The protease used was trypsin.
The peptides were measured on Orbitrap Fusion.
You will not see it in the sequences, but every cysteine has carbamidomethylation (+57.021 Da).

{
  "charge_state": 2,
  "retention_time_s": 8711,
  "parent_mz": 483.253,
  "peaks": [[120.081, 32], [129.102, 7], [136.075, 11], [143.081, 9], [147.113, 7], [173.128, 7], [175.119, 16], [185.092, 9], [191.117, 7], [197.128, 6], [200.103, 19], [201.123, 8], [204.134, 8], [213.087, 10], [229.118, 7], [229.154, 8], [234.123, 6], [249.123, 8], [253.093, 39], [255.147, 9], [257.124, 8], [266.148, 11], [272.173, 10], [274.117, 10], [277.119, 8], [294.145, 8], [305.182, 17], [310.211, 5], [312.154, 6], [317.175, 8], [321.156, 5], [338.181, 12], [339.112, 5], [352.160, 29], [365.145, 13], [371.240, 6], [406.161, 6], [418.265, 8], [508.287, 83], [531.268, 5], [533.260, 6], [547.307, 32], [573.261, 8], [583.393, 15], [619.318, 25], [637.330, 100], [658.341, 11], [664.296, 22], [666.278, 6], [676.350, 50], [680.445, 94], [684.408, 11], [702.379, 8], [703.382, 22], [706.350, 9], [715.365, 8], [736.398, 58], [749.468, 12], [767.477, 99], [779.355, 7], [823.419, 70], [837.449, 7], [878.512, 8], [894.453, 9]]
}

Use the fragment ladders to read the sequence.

Given a precursor m/z of 483.253 and a charge of 2+, the neutral mass equals 964.491 Da.

We read the y series from the C-terminus, starting from water plus a proton (19.018):
y1 147.113: +128.095 = K
y2 204.134: +57.021 = G
y3 305.182: +101.048 = T
y4 418.265: +113.083 = L/I
y5 547.307: +129.042 = E
y6 676.350: +129.043 = E
y7 823.419: +147.069 = F
y8 894.453: +71.034 = A
Remainder from the last y ion to MH+: 71.05 = A

We match the spectrum to AAFEEITGK, calculated mass 964.487 Da. The mass differences alone cannot distinguish L from I.

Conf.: 99%
Fragment annotation: 120.08: Imm-F; 129.10: y1-H2O; 143.08: b2; 147.11: y1; 201.12: y4-NH3^2+; 204.13: y2; 305.18: y3; 406.16: internal-FEE; 418.27: y4; 547.31: y5; 658.34: y6-H2O; 676.35: y6; 823.42: y7; 894.45: y8